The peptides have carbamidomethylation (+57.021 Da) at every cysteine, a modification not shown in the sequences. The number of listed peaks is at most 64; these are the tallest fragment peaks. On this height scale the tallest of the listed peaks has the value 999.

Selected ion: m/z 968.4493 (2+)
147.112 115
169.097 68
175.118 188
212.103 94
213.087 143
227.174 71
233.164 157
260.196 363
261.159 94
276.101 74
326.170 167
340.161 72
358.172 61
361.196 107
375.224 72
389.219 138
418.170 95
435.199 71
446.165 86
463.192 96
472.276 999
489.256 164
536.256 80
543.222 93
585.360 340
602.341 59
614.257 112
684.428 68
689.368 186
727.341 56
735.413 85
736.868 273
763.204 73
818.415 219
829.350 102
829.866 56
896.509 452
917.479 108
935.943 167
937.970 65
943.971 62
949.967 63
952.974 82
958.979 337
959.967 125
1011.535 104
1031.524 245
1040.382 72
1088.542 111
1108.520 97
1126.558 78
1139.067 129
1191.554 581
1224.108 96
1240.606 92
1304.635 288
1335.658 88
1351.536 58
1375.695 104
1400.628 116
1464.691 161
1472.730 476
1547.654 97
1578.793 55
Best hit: FSNN(deam)PALCNVESIQWR
Est. probability: 40%
Alternative assignments: FSN(deam)NPALCNVESIQWR (confidence 35%); FSNNPALCNVESIQWR with an M+1 precursor (confidence 15%)
Species: Homo sapiens
Observed mass: 1934.884 Da
Matched peaks (top candidate): 175.12 -> y(1) | 361.20 -> y(2) | 489.26 -> y(3) | 602.34 -> y(4) | 689.37 -> y(5) | 818.42 -> y(6) | 917.48 -> y(7) | 1031.52 -> y(8) | 1191.55 -> y(9) | 1304.64 -> y(10) | 1375.70 -> y(11) | 1472.73 -> y(12) | 736.87 -> y(12) 2+ | 446.17 -> b(4)-H2O | 543.22 -> b(5)-H2O | 614.26 -> b(6)-H2O | 727.34 -> b(7)-H2O
Probably mixed in: FLQM(ox)CNDDPDVLPDLK, 2+, precursor 968.45. Ions: 147.11 -> y(1) | 260.20 -> y(2) | 261.16 -> b(2) | 375.22 -> y(3) | 389.22 -> b(3) | 472.28 -> y(4) | 536.26 -> b(4) | 585.36 -> y(5) | 684.43 -> y(6) | 896.51 -> y(8) | 1011.54 -> y(9) | 1040.38 -> b(8) | 1126.56 -> y(10) | 1240.61 -> y(11) | 1400.63 -> y(12)

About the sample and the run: Sampled organism(s): Homo sapiens. The sample: material: colon mucosal biopsy (sigmoid colon); clinical group: healthy; treatment: RNAlater; time: 0 min before stabilization; method: label-free nanoLC-MS/MS, Q Exactive Plus, positive HCD. Proteins were proteolysed with trypsin. Dissociation method: HCD.